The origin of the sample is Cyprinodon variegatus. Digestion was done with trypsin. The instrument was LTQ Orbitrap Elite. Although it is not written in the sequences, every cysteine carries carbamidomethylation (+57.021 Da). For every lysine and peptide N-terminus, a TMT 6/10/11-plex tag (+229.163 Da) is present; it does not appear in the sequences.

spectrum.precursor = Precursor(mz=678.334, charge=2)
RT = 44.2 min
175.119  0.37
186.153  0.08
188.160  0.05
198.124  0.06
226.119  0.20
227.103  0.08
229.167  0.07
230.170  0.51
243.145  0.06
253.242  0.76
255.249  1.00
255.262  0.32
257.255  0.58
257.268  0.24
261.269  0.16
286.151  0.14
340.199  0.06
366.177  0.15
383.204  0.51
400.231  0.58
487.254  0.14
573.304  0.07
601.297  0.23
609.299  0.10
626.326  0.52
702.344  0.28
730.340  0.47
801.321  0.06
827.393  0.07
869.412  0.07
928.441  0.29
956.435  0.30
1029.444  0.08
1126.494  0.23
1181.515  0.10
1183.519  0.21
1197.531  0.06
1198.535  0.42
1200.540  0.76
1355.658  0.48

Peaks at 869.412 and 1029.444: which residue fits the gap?
Spacing 160.032 -> cysteine (C) with carbamidomethylation, residue mass 160.031.

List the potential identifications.
PCNEPEPQR (prob. 0.99)

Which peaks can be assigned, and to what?
175.12 y1, 230.17 tag ion, 286.15 y2-17, 383.20 y3-17, 400.23 y3, 487.25 b2, 573.30 a3, 601.30 b3, 609.30 y5-17, 626.33 y5, 702.34 a4, 730.34 b4, 827.39 b5, 869.41 y7, 928.44 a6, 956.44 b6, 1029.44 y8, 1355.66 precursor

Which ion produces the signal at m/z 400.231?
Identity of m/z 400.231: y3 - the last 3 residues (PQR), charge 1+.

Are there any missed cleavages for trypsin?
None.